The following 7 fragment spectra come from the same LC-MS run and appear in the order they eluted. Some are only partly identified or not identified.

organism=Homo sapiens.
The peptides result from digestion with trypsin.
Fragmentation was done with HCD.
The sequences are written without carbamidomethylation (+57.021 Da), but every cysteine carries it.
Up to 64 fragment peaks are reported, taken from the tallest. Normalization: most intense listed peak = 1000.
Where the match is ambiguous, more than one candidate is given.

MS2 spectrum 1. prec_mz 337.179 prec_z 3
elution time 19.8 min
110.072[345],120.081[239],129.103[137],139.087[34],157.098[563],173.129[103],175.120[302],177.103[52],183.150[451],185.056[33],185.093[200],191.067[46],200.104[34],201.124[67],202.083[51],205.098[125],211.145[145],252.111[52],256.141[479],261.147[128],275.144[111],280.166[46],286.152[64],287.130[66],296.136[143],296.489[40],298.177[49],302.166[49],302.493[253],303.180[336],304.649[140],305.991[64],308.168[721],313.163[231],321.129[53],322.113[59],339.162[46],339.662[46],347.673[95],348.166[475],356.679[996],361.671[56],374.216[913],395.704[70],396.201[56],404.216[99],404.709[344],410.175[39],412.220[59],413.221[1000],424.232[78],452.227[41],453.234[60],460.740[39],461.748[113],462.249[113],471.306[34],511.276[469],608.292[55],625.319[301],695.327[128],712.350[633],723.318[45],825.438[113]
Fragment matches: 110.072 -> immonium H; 157.098 -> a(2); 173.129 -> internal-LS-CO; 175.120 -> y(1); 183.150 -> internal-PL-CO; 185.093 -> b(2); 200.104 -> internal-AQ; 201.124 -> internal-LS; 202.083 -> internal-SN; 211.145 -> internal-PL; 252.111 -> internal-NH; 256.141 -> y(4)^2; 280.166 -> b(3)-H2O; 286.152 -> y(2)-NH3; 298.177 -> b(3); 303.180 -> y(2); 304.649 -> y(5)-NH3^2; 308.168 -> y(8)^3; 313.163 -> y(5)^2; 347.673 -> y(6)-H2O^2; 348.166 -> y(6)-NH3^2; 356.679 -> y(6)^2; 374.216 -> y(3); 404.216 -> y(7)-H2O^2; 404.709 -> y(7)-NH3^2; 412.220 -> internal-PLSN; 413.221 -> y(7)^2; 452.227 -> internal-LSNH; 453.234 -> y(8)-NH3^2; 461.748 -> y(8)^2; 462.249 -> y(8)^2 isotope; 511.276 -> y(4); 608.292 -> y(5)-NH3; 625.319 -> y(5); 695.327 -> y(6)-NH3; 712.350 -> y(6); 825.438 -> y(7)
Hits:
1) SPLSNHAQR (confidence 0.99)
Theoretical neutral mass: 1008.5101 Da | Backbone bonds with an ion: 8 of 8

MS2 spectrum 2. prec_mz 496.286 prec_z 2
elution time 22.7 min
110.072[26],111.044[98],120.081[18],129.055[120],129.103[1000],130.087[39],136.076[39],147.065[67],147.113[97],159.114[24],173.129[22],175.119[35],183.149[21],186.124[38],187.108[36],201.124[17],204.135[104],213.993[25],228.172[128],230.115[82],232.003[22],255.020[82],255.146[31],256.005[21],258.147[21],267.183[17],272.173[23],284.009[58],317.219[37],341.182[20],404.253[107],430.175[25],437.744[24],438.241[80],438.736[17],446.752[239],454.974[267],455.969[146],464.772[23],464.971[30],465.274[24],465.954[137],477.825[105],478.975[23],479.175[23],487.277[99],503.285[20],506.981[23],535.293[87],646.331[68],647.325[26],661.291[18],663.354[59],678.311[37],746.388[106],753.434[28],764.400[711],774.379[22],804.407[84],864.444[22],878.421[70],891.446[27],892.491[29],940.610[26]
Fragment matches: 129.103 -> y(1)-H2O; 130.087 -> y(1)-NH3; 147.113 -> y(1); 186.124 -> y(2)-H2O; 187.108 -> y(2)-NH3; 204.135 -> y(2); 228.172 -> b(2); 258.147 -> internal-SLG; 317.219 -> y(3); 404.253 -> y(4); 437.744 -> y(8)-H2O^2; 438.241 -> y(8)-NH3^2; 446.752 -> y(8)^2; 487.277 -> precursor-H2O^2; 535.293 -> y(5); 646.331 -> y(6)-NH3; 663.354 -> y(6); 746.388 -> y(7)-H2O; 764.400 -> y(7); 892.491 -> y(8)
Hits:
1) VKTQMSLGK (confidence 0.99)
Theoretical neutral mass: 990.5532 Da | Backbone bonds with an ion: 8 of 8

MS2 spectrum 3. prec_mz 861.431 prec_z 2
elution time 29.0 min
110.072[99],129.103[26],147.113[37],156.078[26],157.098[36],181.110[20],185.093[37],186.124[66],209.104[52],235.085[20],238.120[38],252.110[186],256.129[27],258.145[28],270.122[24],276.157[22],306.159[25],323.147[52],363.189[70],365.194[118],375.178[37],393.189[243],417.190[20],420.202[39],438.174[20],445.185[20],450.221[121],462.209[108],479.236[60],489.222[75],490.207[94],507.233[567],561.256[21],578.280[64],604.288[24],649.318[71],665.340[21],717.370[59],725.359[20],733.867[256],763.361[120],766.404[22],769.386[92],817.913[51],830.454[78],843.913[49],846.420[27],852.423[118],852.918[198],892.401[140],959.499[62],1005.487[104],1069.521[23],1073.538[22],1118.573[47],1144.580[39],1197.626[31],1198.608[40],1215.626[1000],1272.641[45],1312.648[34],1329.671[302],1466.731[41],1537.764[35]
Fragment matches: 110.072 -> immonium H; 129.103 -> y(1)-H2O; 147.113 -> y(1); 157.098 -> a(2); 181.110 -> internal-AH-CO; 185.093 -> b(2); 209.104 -> internal-AH; 238.120 -> b(3)-H2O; 252.110 -> internal-HN; 256.129 -> b(3); 258.145 -> y(2)-H2O; 276.157 -> y(2); 306.159 -> internal-PAH; 323.147 -> internal-AHN; 363.189 -> y(3); 365.194 -> a(4); 375.178 -> b(4)-H2O; 393.189 -> b(4); 420.202 -> internal-PAHN; 450.221 -> y(4); 479.236 -> a(5); 489.222 -> b(5)-H2O; 490.207 -> b(5)-NH3; 507.233 -> b(5); 561.256 -> y(5)-NH3; 578.280 -> y(5); 604.288 -> b(6); 649.318 -> y(6); 665.340 -> y(12)^2; 717.370 -> b(7); 725.359 -> y(13)-NH3^2; 733.867 -> y(13)^2; 763.361 -> y(7); 769.386 -> y(14)^2; 817.913 -> y(15)^2; 830.454 -> b(8); 852.423 -> precursor-H2O^2; 852.918 -> precursor-NH3^2; 892.401 -> y(8); 959.499 -> b(9); 1005.487 -> y(9); 1073.538 -> b(10); 1118.573 -> y(10); 1144.580 -> b(11); 1197.626 -> y(11)-H2O; 1198.608 -> y(11)-NH3; 1215.626 -> y(11); 1272.641 -> b(12); 1312.648 -> y(12)-NH3; 1329.671 -> y(12); 1466.731 -> y(13); 1537.764 -> y(14)
Hits:
1) SPAHNPLLENAQSSEK (confidence 0.99)
Theoretical neutral mass: 1720.8380 Da | Backbone bonds with an ion: 15 of 15

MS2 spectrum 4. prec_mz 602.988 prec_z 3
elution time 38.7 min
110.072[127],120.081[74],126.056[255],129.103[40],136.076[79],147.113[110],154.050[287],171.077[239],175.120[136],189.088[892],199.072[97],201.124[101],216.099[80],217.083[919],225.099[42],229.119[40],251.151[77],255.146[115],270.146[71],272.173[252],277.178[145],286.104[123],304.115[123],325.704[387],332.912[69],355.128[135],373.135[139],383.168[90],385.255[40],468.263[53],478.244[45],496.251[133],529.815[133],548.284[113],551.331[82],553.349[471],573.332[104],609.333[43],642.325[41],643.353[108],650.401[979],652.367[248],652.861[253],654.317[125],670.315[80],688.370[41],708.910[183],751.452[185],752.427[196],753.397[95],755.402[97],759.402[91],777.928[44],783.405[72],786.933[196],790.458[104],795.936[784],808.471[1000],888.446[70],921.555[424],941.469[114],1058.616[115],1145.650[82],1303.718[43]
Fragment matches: 110.072 -> immonium H; 175.120 -> y(1); 189.088 -> a(2); 199.072 -> b(2)-H2O; 201.124 -> internal-SL; 217.083 -> b(2); 225.099 -> internal-SH; 251.151 -> internal-HL; 255.146 -> y(2)-NH3; 272.173 -> y(2); 277.178 -> y(5)^2; 286.104 -> b(3)-H2O; 304.115 -> b(3); 325.704 -> y(6)^2; 373.135 -> b(4)-H2O; 383.168 -> internal-GTSH; 385.255 -> y(3); 529.815 -> y(10)^2; 553.349 -> y(5); 573.332 -> y(11)^2; 643.353 -> y(13)-H2O^2; 650.401 -> y(6); 652.367 -> y(13)^2; 708.910 -> y(14)^2; 751.452 -> y(7); 752.427 -> y(15)^2; 786.933 -> y(16)-H2O^2; 790.458 -> y(8)-H2O; 795.936 -> y(16)^2; 808.471 -> y(8); 921.555 -> y(9); 1058.616 -> y(10); 1145.650 -> y(11); 1303.718 -> y(13)
Hits:
1) SESSLGTSHLGTPPALPR (confidence 0.99)
Theoretical neutral mass: 1805.9272 Da | Backbone bonds with an ion: 14 of 17

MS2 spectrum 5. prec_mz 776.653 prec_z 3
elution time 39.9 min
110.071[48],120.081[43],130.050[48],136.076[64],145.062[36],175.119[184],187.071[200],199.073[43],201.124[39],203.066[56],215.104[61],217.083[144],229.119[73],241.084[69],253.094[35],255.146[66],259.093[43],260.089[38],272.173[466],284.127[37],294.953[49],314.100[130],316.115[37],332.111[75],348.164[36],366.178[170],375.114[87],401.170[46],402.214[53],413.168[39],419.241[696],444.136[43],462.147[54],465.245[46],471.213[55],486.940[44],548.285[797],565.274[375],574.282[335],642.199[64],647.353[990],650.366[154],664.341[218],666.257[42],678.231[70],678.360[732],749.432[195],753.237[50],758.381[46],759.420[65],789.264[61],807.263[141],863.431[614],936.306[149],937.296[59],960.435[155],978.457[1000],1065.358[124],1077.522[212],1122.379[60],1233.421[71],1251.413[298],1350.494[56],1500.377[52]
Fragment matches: 120.081 -> immonium F; 145.062 -> b(2); 175.119 -> y(1); 187.071 -> internal-EG; 199.073 -> internal-SE-H2O; 201.124 -> internal-EV-CO; 203.066 -> internal-DS; 215.104 -> internal-VD; 217.083 -> internal-SE; 229.119 -> internal-EV; 241.084 -> internal-EE-H2O; 255.146 -> y(2)-NH3; 259.093 -> internal-EE; 260.089 -> b(3); 272.173 -> y(2); 314.100 -> internal-DSE-H2O; 316.115 -> internal-EEG; 332.111 -> internal-DSE; 375.114 -> b(4); 401.170 -> internal-GEVD; 402.214 -> y(3)-NH3; 419.241 -> y(3); 444.136 -> b(5)-H2O; 462.147 -> b(5); 548.285 -> y(4); 647.353 -> y(5); 678.231 -> b(7); 758.381 -> y(6)-H2O; 789.264 -> b(8)-H2O; 807.263 -> b(8); 863.431 -> y(7); 936.306 -> b(9); 960.435 -> y(8)-H2O; 978.457 -> y(8); 1065.358 -> b(10); 1077.522 -> y(9); 1122.379 -> b(11); 1233.421 -> b(12)-H2O; 1251.413 -> b(12); 1350.494 -> b(13)
Hits:
1) SGDDSSEEEEGEVDSEVEFPR (confidence 0.99)
Theoretical neutral mass: 2326.9197 Da | Backbone bonds with an ion: 17 of 20

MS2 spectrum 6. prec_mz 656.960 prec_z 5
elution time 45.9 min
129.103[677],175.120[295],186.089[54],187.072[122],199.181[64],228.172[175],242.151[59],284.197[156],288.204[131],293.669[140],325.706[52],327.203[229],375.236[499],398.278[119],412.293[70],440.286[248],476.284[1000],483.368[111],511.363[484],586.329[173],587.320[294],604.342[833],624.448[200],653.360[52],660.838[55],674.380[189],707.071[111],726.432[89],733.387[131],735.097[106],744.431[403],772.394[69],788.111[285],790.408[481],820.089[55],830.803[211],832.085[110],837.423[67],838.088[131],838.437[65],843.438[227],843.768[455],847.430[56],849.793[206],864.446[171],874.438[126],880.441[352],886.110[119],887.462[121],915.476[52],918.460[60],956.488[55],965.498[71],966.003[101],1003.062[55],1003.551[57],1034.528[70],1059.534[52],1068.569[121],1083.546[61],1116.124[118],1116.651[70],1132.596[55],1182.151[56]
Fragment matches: 175.120 -> y(1); 186.089 -> internal-QG; 187.072 -> internal-GE; 228.172 -> b(2); 242.151 -> internal-IQ; 284.197 -> internal-GLI; 288.204 -> y(2); 293.669 -> y(5)-H2O^2; 375.236 -> y(3); 398.278 -> b(4); 412.293 -> internal-KGLI; 476.284 -> y(4); 483.368 -> a(5); 511.363 -> b(5); 586.329 -> y(5)-H2O; 587.320 -> y(5)-NH3; 604.342 -> y(5); 624.448 -> b(6); 653.360 -> precursor-H2O^5; 707.071 -> b(19)^3; 733.387 -> y(6); 790.408 -> y(7); 820.089 -> y(21)^3; 843.768 -> y(22)^3; 864.446 -> y(15)^2; 918.460 -> y(8); 956.488 -> y(17)-H2O^2; 965.498 -> y(17)^2; 966.003 -> y(17)^2 isotope; 1003.062 -> b(18)-NH3^2; 1182.151 -> b(21)^2
Hits:
1) VKGLIIQALN(+0.98)YHTTPSRQPLMQGEQTSIR (confidence 0.55)
2) VKGLIIQ(+0.98)ALNYHTTPSRQPLMQGEQTSIR (confidence 0.25)
3) VKGLIIQALNYHTTPSRQPLMQGEQTSIR picked at isotope +1 (confidence 0.10)
4) VKGLIIQALNYHTTPSRQ(+0.98)PLMQGEQTSIR (confidence 0.05)

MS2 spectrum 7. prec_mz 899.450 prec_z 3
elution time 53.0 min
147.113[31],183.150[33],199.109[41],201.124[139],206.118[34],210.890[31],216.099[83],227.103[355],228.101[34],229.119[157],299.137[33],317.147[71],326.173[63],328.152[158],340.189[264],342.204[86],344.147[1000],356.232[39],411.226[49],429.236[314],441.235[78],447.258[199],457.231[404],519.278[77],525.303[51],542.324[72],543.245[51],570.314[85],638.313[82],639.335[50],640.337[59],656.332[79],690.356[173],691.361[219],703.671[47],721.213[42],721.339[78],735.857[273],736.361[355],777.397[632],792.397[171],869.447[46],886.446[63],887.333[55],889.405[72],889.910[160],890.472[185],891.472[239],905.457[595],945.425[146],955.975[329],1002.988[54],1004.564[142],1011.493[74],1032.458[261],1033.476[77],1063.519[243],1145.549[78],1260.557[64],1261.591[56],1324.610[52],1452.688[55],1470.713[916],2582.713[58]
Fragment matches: 147.113 -> y(1); 199.109 -> internal-TP; 201.124 -> a(2); 216.099 -> internal-SQ; 227.103 -> internal-PE; 229.119 -> b(2); 299.137 -> internal-SQT-H2O; 317.147 -> internal-SQT; 326.173 -> internal-PID; 328.152 -> internal-TPE; 340.189 -> internal-PEI; 342.204 -> internal-DLL; 344.147 -> b(3); 429.236 -> a(4); 441.235 -> internal-TPEI; 457.231 -> b(4); 519.278 -> y(5); 542.324 -> a(5); 570.314 -> b(5); 639.335 -> b(6)-H2O; 640.337 -> b(6)-H2O isotope; 721.339 -> y(7); 735.857 -> y(14)^2; 736.361 -> y(14)^2 isotope; 792.397 -> y(15)^2; 886.446 -> b(8); 905.457 -> y(17)^2; 945.425 -> y(9); 955.975 -> y(18)^2; 1011.493 -> y(19)-NH3^2; 1032.458 -> y(10); 1063.519 -> y(20)^2; 1145.549 -> y(11); 1260.557 -> y(12); 1452.688 -> y(14)-H2O; 1470.713 -> y(14)
Hits:
1) LDDLLSQTPEIPIDISSHSDGLSDK picked at isotope +1 (confidence 0.90)
Theoretical neutral mass: 2694.3236 Da | Backbone bonds with an ion: 15 of 24